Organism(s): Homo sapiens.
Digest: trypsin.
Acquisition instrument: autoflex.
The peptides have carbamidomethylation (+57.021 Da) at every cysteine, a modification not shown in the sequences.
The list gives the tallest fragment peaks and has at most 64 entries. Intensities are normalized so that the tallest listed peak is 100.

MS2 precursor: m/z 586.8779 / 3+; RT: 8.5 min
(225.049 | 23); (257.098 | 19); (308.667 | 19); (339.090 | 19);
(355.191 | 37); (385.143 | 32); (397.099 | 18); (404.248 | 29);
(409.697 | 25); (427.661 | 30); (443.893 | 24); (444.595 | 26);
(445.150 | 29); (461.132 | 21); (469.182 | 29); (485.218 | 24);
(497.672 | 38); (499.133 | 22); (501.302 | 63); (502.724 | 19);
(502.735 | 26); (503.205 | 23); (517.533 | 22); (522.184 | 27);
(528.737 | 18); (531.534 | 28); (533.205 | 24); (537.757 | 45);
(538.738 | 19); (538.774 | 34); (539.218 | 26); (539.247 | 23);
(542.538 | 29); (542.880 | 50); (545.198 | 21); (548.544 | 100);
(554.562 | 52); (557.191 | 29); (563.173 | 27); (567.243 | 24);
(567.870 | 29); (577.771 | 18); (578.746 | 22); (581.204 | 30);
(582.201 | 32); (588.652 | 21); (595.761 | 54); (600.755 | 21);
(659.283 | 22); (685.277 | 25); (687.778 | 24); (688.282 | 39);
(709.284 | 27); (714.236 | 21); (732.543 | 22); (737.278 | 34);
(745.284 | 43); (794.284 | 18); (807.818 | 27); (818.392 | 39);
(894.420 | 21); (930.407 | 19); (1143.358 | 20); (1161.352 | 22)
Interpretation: GNDS(+79.97)DGEGESDDPEKK - 0.99
Calculated mass: 1757.6265 Da | Error: -8.3 ppm | Source protein: Vacuolar protein sorting-associated protein 4B (VPS4B, O75351) | Taxon: Homo sapiens | Residues the ladder does not order: D3-D5, G8-E9, S10-D11, E14-K16
Assigned peaks:
308.667 → y5^2
404.248 → y3
409.697 → y7^2
501.302 → y4
502.735 → y9^2
567.243 → y10^2
567.870 → y15^3
581.204 → precursor-NH3^3
595.761 → y11^2
687.778 → y13-H3PO4^2
688.282 → y13-H3PO4^2 iso1
714.236 → b8-H3PO4
794.284 → y14^2
818.392 → y7
930.407 → y8-NH3